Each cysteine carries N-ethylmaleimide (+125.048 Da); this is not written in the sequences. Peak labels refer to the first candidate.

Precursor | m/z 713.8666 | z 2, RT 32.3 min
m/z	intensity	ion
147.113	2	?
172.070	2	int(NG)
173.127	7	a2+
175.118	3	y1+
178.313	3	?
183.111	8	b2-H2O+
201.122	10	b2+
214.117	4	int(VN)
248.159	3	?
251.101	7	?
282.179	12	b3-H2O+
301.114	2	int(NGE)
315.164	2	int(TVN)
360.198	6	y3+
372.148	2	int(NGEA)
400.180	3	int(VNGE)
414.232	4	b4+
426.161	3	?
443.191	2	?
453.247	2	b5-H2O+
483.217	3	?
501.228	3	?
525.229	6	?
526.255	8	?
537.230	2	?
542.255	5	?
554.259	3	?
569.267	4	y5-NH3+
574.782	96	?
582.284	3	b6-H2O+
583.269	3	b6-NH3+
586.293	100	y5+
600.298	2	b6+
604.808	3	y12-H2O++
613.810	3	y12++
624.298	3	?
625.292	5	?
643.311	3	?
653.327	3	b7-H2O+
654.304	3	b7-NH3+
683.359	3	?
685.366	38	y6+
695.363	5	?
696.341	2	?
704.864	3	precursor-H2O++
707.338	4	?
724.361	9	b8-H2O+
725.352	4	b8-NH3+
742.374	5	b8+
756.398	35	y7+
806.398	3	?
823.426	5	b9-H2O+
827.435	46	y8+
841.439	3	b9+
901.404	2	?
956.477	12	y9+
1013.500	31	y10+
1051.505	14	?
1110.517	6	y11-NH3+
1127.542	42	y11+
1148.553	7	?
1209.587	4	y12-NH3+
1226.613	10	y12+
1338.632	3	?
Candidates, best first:
1. VTVNGEAAVPEGQR (99%)
Mods: none
Calculated mass: 1425.7212 Da
Precursor mass error: -1.8 ppm
Explained intensity: 69%
Measured neutral mass: 1425.719 Da

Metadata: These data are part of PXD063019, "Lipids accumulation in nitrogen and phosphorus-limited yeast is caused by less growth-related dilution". The study covers Yarrowia lipolytica and Rhodotorula toruloides. Experimental condition: strain: IFO0880; material: cells; method: label-free data-dependent acquisition, Orbitrap Fusion Lumos. The proteins underwent trypsin digestion. The fragments were produced by HCD.